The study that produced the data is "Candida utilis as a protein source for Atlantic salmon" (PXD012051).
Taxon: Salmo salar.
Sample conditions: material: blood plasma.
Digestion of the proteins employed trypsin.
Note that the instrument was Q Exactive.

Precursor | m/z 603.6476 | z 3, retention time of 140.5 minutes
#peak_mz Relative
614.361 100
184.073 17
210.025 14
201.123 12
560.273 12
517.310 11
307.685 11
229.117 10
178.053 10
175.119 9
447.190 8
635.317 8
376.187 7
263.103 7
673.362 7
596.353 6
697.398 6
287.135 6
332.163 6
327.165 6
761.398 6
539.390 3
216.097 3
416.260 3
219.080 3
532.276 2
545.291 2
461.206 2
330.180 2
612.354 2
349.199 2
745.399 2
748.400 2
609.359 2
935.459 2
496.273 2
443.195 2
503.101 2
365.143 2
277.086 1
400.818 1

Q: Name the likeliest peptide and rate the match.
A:
* VEM[Oxidation]AILFDLM[Oxidation]PTQIR | 99%

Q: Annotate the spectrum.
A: 175.119 = y(1), 416.260 = y(3), 517.310 = y(4), 614.361 = y(5), 307.685 = y(5)²⁺, 761.398 = y(6), 229.117 = b(2), 447.190 = b(4), 560.273 = b(5), 673.362 = b(6), 935.459 = b(8), 596.353 = y(5)-H2O, 697.398 = y(6)-CH4SO, 496.273 = b(5)-CH4SO, 609.359 = b(6)-CH4SO, 201.123 = a(2), 532.276 = a(5), 219.080 = int(M[Oxidation]A), 263.103 = int(FD), 277.086 = int(EM[Oxidation]), 327.165 = int(PTQ), 332.163 = int(M[Oxidation]AI), 376.187 = int(LFD), 461.206 = int(EM[Oxidation]AI)

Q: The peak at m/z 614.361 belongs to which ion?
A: At m/z 614.361: y(5), corresponding to the last 5 residues (PTQIR), charge 1+.

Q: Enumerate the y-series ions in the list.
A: y1, y3, y4, y5 and y6.